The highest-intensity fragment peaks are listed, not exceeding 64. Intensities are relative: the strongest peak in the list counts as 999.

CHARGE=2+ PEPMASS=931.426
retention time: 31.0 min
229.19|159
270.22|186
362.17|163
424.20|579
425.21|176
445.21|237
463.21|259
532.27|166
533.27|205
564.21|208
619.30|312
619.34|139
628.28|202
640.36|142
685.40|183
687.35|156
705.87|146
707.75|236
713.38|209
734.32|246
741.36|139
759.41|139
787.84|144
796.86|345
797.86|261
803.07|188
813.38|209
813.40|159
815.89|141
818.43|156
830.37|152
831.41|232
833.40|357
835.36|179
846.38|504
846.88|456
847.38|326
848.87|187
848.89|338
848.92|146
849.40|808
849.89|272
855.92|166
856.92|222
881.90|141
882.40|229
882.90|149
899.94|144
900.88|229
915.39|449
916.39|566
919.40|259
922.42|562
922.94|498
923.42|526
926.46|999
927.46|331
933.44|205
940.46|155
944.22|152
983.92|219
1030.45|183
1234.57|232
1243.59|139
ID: VAVM[+15.9949]DSDTTGKLGFEEF
Assignment confidence: very strong, 99%
PTMs: oxidation on M4 | Formula: C81H124N18O30S | Protein's organism: Homo sapiens | Order not shown by the fragments: M4-D5, G10-K11, G13-F14
Ion assignments:
229.19|159 "?"
270.22|186 "b3"
362.17|163 "?"
424.20|579 "y3"
425.21|176 "y3 isotope"
445.21|237 "?"
463.21|259 "?"
532.27|166 "b5"
533.27|205 "?"
564.21|208 "?"
619.30|312 "b6"
619.34|139 "?"
628.28|202 "y5"
640.36|142 "?"
685.40|183 "?"
687.35|156 "?"
705.87|146 "?"
707.75|236 "?"
713.38|209 "?"
734.32|246 "b7"
741.36|139 "y6"
759.41|139 "?"
787.84|144 "?"
796.86|345 "y14(2+)"
797.86|261 "?"
803.07|188 "?"
813.38|209 "?"
813.40|159 "?"
815.89|141 "?"
818.43|156 "?"
830.37|152 "?"
831.41|232 "?"
833.40|357 "?"
835.36|179 "b8"
846.38|504 "y15(2+)"
846.88|456 "?"
847.38|326 "?"
848.87|187 "?"
848.89|338 "b16(2+)"
848.92|146 "?"
849.40|808 "?"
849.89|272 "?"
855.92|166 "?"
856.92|222 "?"
881.90|141 "y16(2+)"
882.40|229 "?"
882.90|149 "?"
899.94|144 "?"
900.88|229 "?"
915.39|449 "?"
916.39|566 "?"
919.40|259 "?"
922.42|562 "prec-H2O(2+)"
922.94|498 "?"
923.42|526 "?"
926.46|999 "y8"
927.46|331 "y8 isotope"
933.44|205 "?"
940.46|155 "?"
944.22|152 "?"
983.92|219 "?"
1030.45|183 "?"
1234.57|232 "b12"
1243.59|139 "y11"

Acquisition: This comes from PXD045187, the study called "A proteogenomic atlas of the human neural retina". Source organism: Homo sapiens. Proteins were cut into peptides with chymotrypsin. Instrument | timsTOF Pro 2. Low-resolution MS/MS; allow 0.5 m/z on fragment masses.